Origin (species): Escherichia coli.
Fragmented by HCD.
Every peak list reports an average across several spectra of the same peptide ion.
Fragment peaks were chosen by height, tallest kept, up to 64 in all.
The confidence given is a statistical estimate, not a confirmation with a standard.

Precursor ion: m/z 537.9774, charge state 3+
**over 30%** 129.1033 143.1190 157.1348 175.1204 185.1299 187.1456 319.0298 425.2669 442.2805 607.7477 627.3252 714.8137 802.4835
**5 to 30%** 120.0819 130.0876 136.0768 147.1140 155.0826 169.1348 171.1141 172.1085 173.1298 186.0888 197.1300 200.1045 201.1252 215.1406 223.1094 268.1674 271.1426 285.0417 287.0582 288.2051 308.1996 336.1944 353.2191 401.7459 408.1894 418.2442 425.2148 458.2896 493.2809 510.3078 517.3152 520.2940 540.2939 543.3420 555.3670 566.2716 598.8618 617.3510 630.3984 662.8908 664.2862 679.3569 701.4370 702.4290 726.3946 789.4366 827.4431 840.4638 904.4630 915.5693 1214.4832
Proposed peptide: QAAQQGIITAIVKDR, almost certain
PTMs: none
Monoisotopic mass: 1610.9104 Da
Intensity explained: 23%
Cleavages seen: 10 of 14
Protein match: Selenocysteine-specific elongation factor (selB, P14081)
Protein positions: 529-543
Peak annotations: y(1)+ (175.1204), y(3)+ (418.2442), y(4)+ (517.3152), y(5)+ (630.3984), y(6)+ (701.4370), y(7)+ (802.4835), y(7)++ (401.7459), y(8)+ (915.5693), y(8)++ (458.2896), y(10)++ (543.3420), b(2)+ (200.1045), b(3)+ (271.1426), y(11)-NH3++ (598.8618), y(12)-NH3++ (662.8908), b(6)-H2O+ (566.2716), b(7)-H2O+ (679.3569), a(2)+ (172.1085), y(6)+ isotope (702.4290)